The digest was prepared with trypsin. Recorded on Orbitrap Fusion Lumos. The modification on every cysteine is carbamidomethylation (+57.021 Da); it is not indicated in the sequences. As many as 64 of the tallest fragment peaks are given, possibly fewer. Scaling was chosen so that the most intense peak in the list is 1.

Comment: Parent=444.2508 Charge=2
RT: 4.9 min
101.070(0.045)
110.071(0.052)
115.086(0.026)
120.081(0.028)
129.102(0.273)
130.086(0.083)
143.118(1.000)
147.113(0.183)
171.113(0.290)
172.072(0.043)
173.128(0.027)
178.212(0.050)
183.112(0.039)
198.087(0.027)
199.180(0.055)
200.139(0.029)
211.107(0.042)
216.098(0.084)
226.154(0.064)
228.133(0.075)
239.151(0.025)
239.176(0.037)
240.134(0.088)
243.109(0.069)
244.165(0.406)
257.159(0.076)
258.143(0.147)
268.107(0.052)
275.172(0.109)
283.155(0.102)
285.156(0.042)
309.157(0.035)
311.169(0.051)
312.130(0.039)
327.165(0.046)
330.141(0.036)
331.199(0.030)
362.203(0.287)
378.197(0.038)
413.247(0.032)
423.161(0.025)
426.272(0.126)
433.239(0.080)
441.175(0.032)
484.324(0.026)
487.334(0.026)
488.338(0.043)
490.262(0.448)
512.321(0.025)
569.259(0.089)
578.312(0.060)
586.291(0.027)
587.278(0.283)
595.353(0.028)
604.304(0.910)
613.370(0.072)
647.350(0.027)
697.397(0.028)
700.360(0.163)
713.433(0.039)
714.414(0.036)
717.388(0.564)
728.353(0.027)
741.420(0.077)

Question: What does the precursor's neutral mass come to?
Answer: 886.487 Da, which is the difference m/z − 1.00728 multiplied by 2.

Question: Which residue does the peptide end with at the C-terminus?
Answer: K (lysine).

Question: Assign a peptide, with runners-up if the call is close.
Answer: GLLNGASQK, secure, 99%

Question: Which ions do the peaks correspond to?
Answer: 147.113 [y1], 275.172 [y2], 362.203 [y3], 433.239 [y4], 490.262 [y5], 604.304 [y6], 717.388 [y7], 171.113 [b2], 129.102 [y1-H2O], 130.086 [y1-NH3], 257.159 [y2-H2O], 258.143 [y2-NH3], 586.291 [y6-H2O], 587.278 [y6-NH3], 700.360 [y7-NH3], 143.118 [a2], 172.072 [internal NG], 198.087 [internal SQ-H2O], 200.139 [internal LN-CO], 216.098 [internal SQ], 228.133 [internal LN], 243.109 [internal NGA], 285.156 [internal LNG], 330.141 [internal NGAS], 101.070 [immonium Q]